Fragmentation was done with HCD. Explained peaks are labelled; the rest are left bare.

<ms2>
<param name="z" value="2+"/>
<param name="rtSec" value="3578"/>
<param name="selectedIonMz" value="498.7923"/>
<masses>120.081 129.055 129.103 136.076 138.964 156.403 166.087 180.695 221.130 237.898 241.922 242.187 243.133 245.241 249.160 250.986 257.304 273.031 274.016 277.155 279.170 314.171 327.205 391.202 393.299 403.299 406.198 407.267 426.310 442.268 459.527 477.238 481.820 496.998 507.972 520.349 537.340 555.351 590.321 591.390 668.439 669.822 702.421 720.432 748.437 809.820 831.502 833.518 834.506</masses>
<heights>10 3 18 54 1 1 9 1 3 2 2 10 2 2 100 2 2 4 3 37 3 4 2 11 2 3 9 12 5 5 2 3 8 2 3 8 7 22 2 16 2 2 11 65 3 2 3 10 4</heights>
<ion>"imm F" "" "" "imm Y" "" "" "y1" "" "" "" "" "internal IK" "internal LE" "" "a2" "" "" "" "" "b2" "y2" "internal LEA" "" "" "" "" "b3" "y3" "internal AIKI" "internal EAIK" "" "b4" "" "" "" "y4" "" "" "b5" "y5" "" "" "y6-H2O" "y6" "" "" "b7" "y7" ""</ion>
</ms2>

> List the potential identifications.
YLEAIKIF - 0.99

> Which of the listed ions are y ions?
y1, y2, y3, y4, y5, y6 and y7.

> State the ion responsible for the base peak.
m/z 249.160 is labelled a2, which refers to the first 2 residues (YL), charge 1+, minus CO.